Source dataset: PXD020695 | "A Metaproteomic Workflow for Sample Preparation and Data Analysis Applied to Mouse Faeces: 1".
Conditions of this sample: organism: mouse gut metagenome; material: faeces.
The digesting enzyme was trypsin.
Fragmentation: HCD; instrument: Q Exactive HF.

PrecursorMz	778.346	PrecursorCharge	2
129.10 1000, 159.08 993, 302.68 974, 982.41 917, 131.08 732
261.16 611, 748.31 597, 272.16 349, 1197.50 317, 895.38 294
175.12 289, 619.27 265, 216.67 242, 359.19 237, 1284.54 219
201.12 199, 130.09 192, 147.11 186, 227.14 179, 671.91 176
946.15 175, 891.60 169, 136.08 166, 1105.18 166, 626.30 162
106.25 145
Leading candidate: SALSSQSFEDQDNK
Confidence in the match: fairly high
Modifications: none
Matched intensity: 71%
Bond coverage: 9 of 13
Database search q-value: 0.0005
Residues the ladder does not order: S1-A2, S5-Q6, D10-D12
Interpreted peaks: y1 (147.11), y2 (261.16), y5 (619.27), y6 (748.31), y7 (895.38), y8 (982.41), y10 (1197.50), y11 (1284.54), b2 (159.08), b3 (272.16), b4 (359.19), y1-H2O (129.10), y1-NH3 (130.09), a2 (131.08), LS internal (201.12)